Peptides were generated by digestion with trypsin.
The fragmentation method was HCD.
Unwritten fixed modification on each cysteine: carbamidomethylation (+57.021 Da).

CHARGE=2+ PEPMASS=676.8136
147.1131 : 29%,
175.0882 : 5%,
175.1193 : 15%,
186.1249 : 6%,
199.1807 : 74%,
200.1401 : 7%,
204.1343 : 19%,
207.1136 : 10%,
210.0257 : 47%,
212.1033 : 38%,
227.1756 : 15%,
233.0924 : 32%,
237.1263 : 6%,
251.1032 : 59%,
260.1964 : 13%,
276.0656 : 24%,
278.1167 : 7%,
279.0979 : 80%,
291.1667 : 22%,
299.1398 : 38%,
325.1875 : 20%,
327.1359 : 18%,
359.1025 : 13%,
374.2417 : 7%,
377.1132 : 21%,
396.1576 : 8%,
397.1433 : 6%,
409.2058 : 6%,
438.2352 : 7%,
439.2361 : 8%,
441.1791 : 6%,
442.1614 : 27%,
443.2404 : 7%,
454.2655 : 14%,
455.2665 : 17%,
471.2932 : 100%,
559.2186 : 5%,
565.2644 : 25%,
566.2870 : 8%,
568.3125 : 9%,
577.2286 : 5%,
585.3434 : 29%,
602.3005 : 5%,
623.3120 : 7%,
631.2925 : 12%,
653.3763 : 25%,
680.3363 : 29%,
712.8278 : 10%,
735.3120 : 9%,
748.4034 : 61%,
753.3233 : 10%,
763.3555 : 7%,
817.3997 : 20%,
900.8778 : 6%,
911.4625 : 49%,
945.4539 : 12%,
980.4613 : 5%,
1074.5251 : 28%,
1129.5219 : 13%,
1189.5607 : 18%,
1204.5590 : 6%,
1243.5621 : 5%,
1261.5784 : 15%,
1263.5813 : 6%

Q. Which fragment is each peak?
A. 147.1131: y(1) | 260.1964: y(2) | 374.2417: y(3) | 471.2932: y(4) | 585.3434: y(5) | 748.4034: y(6) | 911.4625: y(7) | 1074.5251: y(8) | 1189.5607: y(9) | 279.0979: b(2) | 442.1614: b(3) | 454.2655: y(4)-NH3 | 568.3125: y(5)-NH3 | 251.1032: a(2) | 212.1033: int(NP) | 299.1398: int(YY-CO) | 325.1875: int(PNI) | 327.1359: int(YY) | 441.1791: int(YYN)

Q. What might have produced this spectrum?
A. YDYYYNPNIK
Est. probability: 99%

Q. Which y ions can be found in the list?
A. y1, y2, y3, y4, y5, y6, y7, y8 and y9.

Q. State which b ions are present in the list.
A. b2 and b3.

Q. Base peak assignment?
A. It is y(4) at m/z 471.2932: the last 4 residues (PNIK), charge 1+.

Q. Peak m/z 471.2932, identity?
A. m/z 471.2932 represents y(4), namely the last 4 residues (PNIK), charge 1+.